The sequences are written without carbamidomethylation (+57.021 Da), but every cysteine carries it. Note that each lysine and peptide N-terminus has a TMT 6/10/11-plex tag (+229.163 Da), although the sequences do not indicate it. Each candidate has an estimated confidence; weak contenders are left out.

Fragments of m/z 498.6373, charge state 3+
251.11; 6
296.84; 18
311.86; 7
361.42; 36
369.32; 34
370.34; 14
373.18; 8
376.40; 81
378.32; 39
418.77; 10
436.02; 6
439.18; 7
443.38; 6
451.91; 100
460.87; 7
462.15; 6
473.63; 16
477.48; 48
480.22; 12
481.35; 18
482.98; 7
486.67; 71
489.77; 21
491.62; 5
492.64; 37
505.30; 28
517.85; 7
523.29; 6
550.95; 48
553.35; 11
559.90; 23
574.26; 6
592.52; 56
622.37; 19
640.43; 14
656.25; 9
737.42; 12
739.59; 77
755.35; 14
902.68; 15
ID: PLISVYSEK (confidence 0.90); alternatively DTLVDVVFK (confidence 0.05)
Calculated mass: 1492.8907 Da; Matched intensity: 75%; Backbone bonds with an ion: 6 of 8; Order not shown by the fragments: P1-I3
Interpreted peaks, assuming the first: y3++ (296.84); b4-H2O++ (311.86); b5-H2O++ (361.42); y1 (376.40); y4++ (378.32); y5-H2O++ (418.77); b6++ (451.91); b7-H2O++ (486.67); parent-H2O+++ (492.64); y2 (505.30); b8-H2O++ (550.95); b3 (553.35); b8++ (559.90); y3-H2O (574.26); y3 (592.52); b4-H2O (622.37); b4 (640.43); y4-H2O (737.42); b5 (739.59); y4 (755.35); b6 (902.68)

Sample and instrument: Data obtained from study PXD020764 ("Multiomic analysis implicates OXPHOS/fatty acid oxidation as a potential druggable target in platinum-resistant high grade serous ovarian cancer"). The sample was prepared from Homo sapiens. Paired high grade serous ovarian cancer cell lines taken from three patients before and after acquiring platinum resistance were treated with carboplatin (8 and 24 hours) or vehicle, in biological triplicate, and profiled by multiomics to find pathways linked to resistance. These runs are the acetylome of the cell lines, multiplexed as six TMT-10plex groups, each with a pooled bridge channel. The sample: material: cells; health: high grade serous ovarian cancer; extract: acetyl-lysine peptide enrichment (acetylome); multiplexed conditions: cell line pairs (platinum-sensitive and resistant), carboplatin 8 h, 24 h or vehicle, plus bridge channel. Protease: trypsin. Fragmentation: CID; instrument: Orbitrap Fusion. Fragments were measured at unit resolution, so match them within 0.5 m/z.